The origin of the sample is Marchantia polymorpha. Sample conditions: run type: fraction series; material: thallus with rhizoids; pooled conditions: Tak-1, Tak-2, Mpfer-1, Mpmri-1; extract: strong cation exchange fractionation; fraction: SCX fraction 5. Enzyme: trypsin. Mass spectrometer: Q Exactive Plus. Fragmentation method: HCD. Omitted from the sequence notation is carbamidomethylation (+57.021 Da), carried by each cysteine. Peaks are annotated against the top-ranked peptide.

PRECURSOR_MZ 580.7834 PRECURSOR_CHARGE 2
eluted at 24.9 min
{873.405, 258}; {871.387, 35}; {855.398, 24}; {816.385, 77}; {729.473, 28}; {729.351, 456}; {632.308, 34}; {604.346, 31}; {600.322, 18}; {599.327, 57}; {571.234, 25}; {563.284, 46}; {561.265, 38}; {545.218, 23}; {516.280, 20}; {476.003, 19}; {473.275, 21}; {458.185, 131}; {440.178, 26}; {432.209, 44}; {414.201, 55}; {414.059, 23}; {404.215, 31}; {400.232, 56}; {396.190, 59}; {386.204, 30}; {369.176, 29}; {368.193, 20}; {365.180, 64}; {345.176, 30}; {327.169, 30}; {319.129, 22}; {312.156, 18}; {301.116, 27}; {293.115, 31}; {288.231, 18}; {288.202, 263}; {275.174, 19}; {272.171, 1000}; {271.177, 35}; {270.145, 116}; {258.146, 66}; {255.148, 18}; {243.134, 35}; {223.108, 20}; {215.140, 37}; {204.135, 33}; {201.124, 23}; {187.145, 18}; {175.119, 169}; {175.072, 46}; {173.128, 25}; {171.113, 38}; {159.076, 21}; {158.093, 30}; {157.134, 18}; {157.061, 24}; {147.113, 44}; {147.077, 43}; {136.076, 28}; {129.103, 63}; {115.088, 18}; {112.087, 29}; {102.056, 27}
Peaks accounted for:
175.119: y1+ +R
272.171: y2+ +P
561.265: y5+ +SSD
632.308: y6+ +A
729.351: y7+ +P
365.180: y7++
816.385: y8+ +S
873.405: y9+ +G
175.072: b2+ +SS
345.176: b4+ +LG
432.209: b5+ +S
158.093: y1-NH3+
255.148: y2-NH3+
855.398: y9-H2O+
157.061: b2-H2O+
270.145: b3-H2O+
327.169: b4-H2O+
414.201: b5-H2O+
871.387: b10-H2O+
147.077: a2+
404.215: a5+
159.076: internal AS
171.113: internal LG
173.128: internal SL-CO
201.124: internal SL
258.146: internal SLG
458.185: internal PASSD
112.087: imm R-NH3
Shortlist: {"SSLGSPASSDPR": "99%"}
PTMs: none
Calculated monoisotopic mass: 1159.5469 Da
Precursor mass error: +4.6 ppm
Intensity explained: 69%
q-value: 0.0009
Taxon: Marchantia polymorpha
Neutral mass: 1159.552 Da
Stretches of unproven order: S8-D10